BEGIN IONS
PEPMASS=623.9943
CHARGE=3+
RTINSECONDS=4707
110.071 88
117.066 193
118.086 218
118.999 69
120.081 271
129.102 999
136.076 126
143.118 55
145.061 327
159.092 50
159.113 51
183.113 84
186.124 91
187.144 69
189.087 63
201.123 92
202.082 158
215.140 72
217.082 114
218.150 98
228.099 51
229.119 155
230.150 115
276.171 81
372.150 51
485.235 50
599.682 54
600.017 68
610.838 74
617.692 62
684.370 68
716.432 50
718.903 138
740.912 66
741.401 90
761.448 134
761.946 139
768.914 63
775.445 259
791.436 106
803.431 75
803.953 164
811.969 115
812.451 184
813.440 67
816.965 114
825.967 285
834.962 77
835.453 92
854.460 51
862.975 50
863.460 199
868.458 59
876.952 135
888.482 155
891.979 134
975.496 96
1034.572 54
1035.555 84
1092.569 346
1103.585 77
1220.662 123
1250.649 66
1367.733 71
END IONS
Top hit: SGGSTLFKGFGDRLLSEV (99%)
PTMs: none
Theoretical neutral mass: 1868.9632 Da
Share of listed intensity explained: 50%
Bonds covered: 13 of 17
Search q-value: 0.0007
What each peak is: {"117.066": "a2", "118.086": "y1", "120.081": "immonium F", "145.061": "b2", "183.113": "LS-H2O internal", "186.124": "KG internal", "187.144": "TL-CO internal", "189.087": "ST internal", "201.123": "LS internal", "202.082": "b3", "215.140": "TL internal", "217.082": "SE internal", "229.119": "y2-H2O", "276.171": "FK internal", "372.150": "b5-H2O", "485.235": "b6-H2O", "610.838": "y11(2+)", "684.370": "y12(2+)", "716.432": "y6", "740.912": "y13(2+)", "768.914": "b15(2+)", "791.436": "y14(2+)", "803.431": "b16-H2O(2+)", "813.440": "y7-H2O", "834.962": "y15(2+)", "854.460": "y16-H2O(2+)", "863.460": "y16(2+)", "876.952": "b17(2+)", "888.482": "y8", "891.979": "y17(2+)", "1035.555": "y9", "1092.569": "y10", "1220.662": "y11", "1367.733": "y12"}

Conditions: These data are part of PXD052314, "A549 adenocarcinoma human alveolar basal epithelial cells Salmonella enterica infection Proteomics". Species in the dataset: Escherichia coli and Homo sapiens. Conditions of this sample: strain: A549; material: cells. The peptides were analyzed without enzymatic digestion. Acquisition details: instrument Orbitrap Exploris 480, fragmentation HCD.